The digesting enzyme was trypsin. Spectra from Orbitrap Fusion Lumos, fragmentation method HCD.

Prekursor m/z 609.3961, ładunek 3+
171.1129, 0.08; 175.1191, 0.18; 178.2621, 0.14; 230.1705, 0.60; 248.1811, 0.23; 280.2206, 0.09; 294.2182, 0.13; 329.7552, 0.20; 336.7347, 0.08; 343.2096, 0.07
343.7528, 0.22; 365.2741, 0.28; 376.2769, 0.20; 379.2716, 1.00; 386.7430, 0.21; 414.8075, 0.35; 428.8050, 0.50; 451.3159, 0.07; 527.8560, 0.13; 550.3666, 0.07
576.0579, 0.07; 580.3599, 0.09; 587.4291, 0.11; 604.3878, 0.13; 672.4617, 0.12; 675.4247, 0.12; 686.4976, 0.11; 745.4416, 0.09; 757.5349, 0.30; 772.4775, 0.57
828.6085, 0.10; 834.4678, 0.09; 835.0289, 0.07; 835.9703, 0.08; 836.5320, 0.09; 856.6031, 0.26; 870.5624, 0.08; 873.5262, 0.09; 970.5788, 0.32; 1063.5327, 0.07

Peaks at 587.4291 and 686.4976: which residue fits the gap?
Gap: 99.0685 | Match: valine (V) | Residue mass: 99.0684

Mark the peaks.
* 376.28 = y1
* 604.39 = y2
* 675.42 = y3
* 772.48 = y4
* 386.74 = y4^2+
* 873.53 = y5
* 970.58 = y6
* 587.43 = b1
* 294.22 = b1^2+
* 686.50 = b2
* 343.75 = b2^2+
* 757.53 = b3
* 379.27 = b3^2+
* 856.60 = b4
* 428.81 = b4^2+
* 527.86 = b6^2+
* 828.61 = a4
* 171.11 = int VA
* 230.17 = intact tag

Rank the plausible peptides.
- (tmt)-K(tmt)VAVPTPAK(succ)K(tmt) (prob. 90%)

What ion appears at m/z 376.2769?
The peak at m/z 376.2769 comes from y1, that is, the last residue (K), charge 1+.

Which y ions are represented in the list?
y1, y2, y3, y4, y5 and y6.

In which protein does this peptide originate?
Nucleolin (Ncl, A0A8C2QPD9), residues 71 to 80 (other genes whose proteins hold it: 4).